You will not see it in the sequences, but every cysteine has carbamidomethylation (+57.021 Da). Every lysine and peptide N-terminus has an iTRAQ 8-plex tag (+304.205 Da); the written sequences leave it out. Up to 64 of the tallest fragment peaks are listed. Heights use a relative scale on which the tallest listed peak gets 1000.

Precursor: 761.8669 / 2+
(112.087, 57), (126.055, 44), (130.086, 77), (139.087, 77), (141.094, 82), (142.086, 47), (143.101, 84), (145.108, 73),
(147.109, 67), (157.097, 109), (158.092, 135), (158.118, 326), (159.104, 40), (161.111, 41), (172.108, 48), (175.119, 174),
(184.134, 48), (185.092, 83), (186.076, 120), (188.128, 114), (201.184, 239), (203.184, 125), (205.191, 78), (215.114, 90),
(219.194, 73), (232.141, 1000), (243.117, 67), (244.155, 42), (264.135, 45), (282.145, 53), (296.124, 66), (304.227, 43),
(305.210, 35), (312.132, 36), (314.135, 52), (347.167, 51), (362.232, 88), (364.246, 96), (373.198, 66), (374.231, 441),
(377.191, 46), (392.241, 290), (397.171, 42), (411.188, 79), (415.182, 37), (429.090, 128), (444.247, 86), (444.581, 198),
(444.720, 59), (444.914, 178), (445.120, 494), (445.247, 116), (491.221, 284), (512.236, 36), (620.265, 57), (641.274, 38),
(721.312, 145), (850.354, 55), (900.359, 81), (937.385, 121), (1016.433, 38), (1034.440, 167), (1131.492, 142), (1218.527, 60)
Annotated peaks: Imm-R-NH3 (112.09) | y1-NH3 (158.09) | y1 (175.12) | y2-NH3 (215.11) | y2 (232.14) | PPS-H2O internal (264.14) | PPS internal (282.15) | PSE-H2O internal (296.12) | whole tag (305.21) | PSE internal (314.14) | y3 (347.17) | a1 (364.25) | b1 (392.24) | PPSE internal (411.19) | PSET internal (415.18) | y5 (491.22) | PPSET internal (512.24) | y6 (620.27) | PPSETE internal (641.27) | y7 (721.31) | y8 (850.35) | y9 (937.39) | y10-H2O (1016.43) | y10 (1034.44) | y11 (1131.49)
Possible sequences:
1) SPPSETEGSDGR (confidence 99%)
Modifications: only the fixed ones | Precursor mass error: -1.4 ppm | Backbone bonds with an ion: 10 of 11 | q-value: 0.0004 | Source protein: Phosphatidylinositol 5-phosphate 4-kinase type-2 gamma (Pip4k2c, O88370) | Location: 129-140 | Residues the ladder does not order: G8-S9

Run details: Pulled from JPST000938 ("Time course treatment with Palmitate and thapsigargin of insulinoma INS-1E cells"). The sample was taken from Rattus rattus. Sample conditions: material: INS-1E insulinoma cells; strain: INS-1E. The digest was prepared with trypsin. Mass spectrometer LTQ Orbitrap Velos, fragmentation HCD.